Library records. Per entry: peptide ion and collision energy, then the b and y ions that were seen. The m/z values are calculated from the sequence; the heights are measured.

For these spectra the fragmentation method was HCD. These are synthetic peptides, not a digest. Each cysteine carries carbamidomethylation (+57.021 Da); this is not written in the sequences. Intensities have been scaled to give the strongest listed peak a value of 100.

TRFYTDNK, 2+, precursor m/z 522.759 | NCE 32
147.113:15% (y1)
258.156:7% (b2)
261.156:47% (y2)
376.183:2% (y3)
405.224:6% (b3)
477.230:3% (y4)
568.288:15% (b4)
640.294:2% (y5)
669.336:12% (b5)
784.362:100% (b6)
787.362:4% (y6)
898.405:20% (b7)

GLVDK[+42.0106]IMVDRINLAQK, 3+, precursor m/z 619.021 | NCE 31
147.113:14% (y1)
171.113:39% (b2)
270.181:9% (b3)
275.171:12% (y2)
346.208:11% (y3)
385.208:24% (b4)
421.764:3% (y7++)
459.293:5% (y4)
479.277:4% (y8++)
528.812:11% (y9++)
555.314:4% (b5)
573.336:5% (y5)
594.332:37% (y10++)
650.874:42% (y11++)
686.420:2% (y6)
735.927:34% (y12++)
793.440:100% (y13++)
842.521:7% (y7)
842.974:64% (y14++)
957.548:6% (y8)
1013.534:3% (b9)
1056.616:7% (y9)
1187.656:14% (y10)
1300.741:6% (y11)

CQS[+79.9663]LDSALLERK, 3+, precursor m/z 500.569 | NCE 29
147.113:11% (y1)
273.174:13% (y4++)
289.096:14% (b2)
303.214:15% (y2)
329.716:20% (y5++)
365.235:7% (y6++)
408.751:21% (y7++)
432.257:34% (y3)
456.095:6% (b3)
466.264:18% (y8++)
522.806:11% (y9++)
545.341:100% (y4)
606.305:7% (y10++)
658.425:53% (y5)
684.206:15% (b5)
729.462:12% (y6)
771.238:9% (b6)
931.521:6% (y8)

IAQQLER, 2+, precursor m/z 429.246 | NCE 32
175.119:29% (y1)
185.128:23% (b2)
304.162:17% (y2)
313.187:4% (b3)
337.185:2% (y5++)
417.246:27% (y3)
441.246:2% (b4)
545.304:46% (y4)
673.363:79% (y5)
744.400:100% (y6)

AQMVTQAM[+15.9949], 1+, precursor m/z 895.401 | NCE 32
166.053:35% (y1)
200.103:95% (b2)
237.090:79% (y2)
331.143:100% (b3)
365.149:18% (y3)
430.212:32% (b4)
466.197:40% (y4)
531.260:23% (b5)

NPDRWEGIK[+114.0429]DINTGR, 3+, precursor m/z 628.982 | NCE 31
175.119:5% (y1)
212.103:4% (b2)
232.140:7% (y2)
333.188:12% (y3)
399.680:2% (b6++)
428.191:7% (b7++)
447.231:41% (y4)
459.244:32% (y7++)
483.231:3% (b4)
484.733:2% (b8++)
515.786:7% (y8++)
544.296:4% (y9++)
560.315:42% (y5)
605.802:6% (b9++)
663.315:6% (b10++)
669.310:4% (b5)
675.342:100% (y6)
779.908:10% (y12++)
798.353:16% (b6)
827.403:2% (b13++)
837.421:17% (y13++)
855.374:27% (b7)
885.948:23% (y14++)
917.480:37% (y7)
968.458:31% (b8)
1030.564:4% (y8)
1087.585:5% (y9)

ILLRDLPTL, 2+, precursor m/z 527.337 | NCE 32
132.102:28% (y1)
227.175:16% (b2)
233.150:7% (y2)
306.197:5% (b5++)
330.202:21% (y3)
411.266:4% (b7++)
461.790:5% (b8++)
611.388:48% (b5)
714.414:8% (y6)
724.472:100% (b6)
827.499:43% (y7)
922.572:44% (b8)
940.583:19% (y8)

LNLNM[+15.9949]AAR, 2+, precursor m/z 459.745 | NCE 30
175.119:36% (y1)
228.134:100% (b2)
246.156:14% (y2)
289.639:2% (y5++)
317.193:22% (y3)
341.218:6% (b3)
346.181:10% (y6++)
403.203:5% (y7++)
464.229:30% (y4)
578.271:88% (y5)
691.356:94% (y6)
805.398:55% (y7)

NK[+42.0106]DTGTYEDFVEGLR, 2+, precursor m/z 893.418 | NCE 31
175.119:18% (y1)
285.156:100% (b2)
288.203:2% (y2)
345.224:40% (y3)
400.183:33% (b3)
474.267:28% (y4)
501.230:10% (b4)
558.252:4% (b5)
573.336:20% (y5)
659.299:5% (b6)
720.404:51% (y6)
822.363:2% (b7)
835.431:38% (y7)
964.473:46% (y8)
1127.537:65% (y9)
1228.584:34% (y10)
1285.606:77% (y11)
1386.654:65% (y12)
1501.681:91% (y13)

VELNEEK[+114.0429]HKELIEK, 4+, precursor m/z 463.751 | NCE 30
147.113:26% (y1)
229.118:35% (b2)
276.155:17% (y2)
342.202:2% (b3)
380.234:5% (y6++)
389.239:8% (y3)
448.764:9% (y7++)
456.245:1% (b4)
466.253:1% (y10+++)
502.324:7% (y4)
504.267:16% (y11+++)
541.962:40% (y12+++)
569.833:20% (y8++)
584.976:6% (y13+++)
631.366:14% (y5)
634.354:22% (y9++)
698.875:45% (y10++)
755.897:100% (y11++)
759.461:8% (y6)
812.439:7% (y12++)
896.520:8% (y7)

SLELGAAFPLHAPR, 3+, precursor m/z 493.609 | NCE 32
175.119:2% (y1)
201.123:33% (b2)
240.638:8% (y4++)
272.172:8% (y2)
297.180:2% (y5++)
330.166:19% (b3)
343.209:12% (y3)
345.706:34% (y6++)
419.240:19% (y7++)
443.250:1% (b4)
454.759:6% (y8++)
480.268:15% (y4)
490.277:4% (y9++)
518.788:19% (y10++)
575.330:7% (y11++)
593.352:8% (y5)
639.851:3% (y12++)
690.405:100% (y6)
837.473:20% (y7)
908.510:13% (y8)
979.547:2% (y9)
1036.569:12% (y10)

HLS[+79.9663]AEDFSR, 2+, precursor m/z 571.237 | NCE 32
175.119:13% (y1)
251.150:100% (b2)
262.151:4% (y2)
409.219:38% (y3)
418.149:1% (b3)
524.246:14% (y4)
618.228:2% (b5)
653.289:12% (y5)
724.326:35% (y6)
733.255:6% (b6)
880.324:1% (b7)
891.324:17% (y7)
1004.408:1% (y8)

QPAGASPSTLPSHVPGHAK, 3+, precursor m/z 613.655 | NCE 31
147.113:8% (y1)
218.150:12% (y2)
226.119:2% (b2)
297.156:3% (b3)
355.209:6% (y3)
373.209:16% (y7++)
412.230:3% (y4)
416.725:4% (y8++)
465.251:49% (y9++)
509.283:100% (y5)
512.246:1% (b6)
521.793:8% (y10++)
572.317:5% (y11++)
615.833:6% (y12++)
664.359:58% (y13++)
707.875:33% (y14++)
743.394:5% (y15++)
745.410:7% (y7)
771.905:9% (y16++)
797.379:3% (b9)
807.423:12% (y17++)
832.442:12% (y8)
929.495:91% (y9)
1042.579:6% (y10)
1143.627:1% (y11)
1230.659:2% (y12)
1327.712:1% (y13)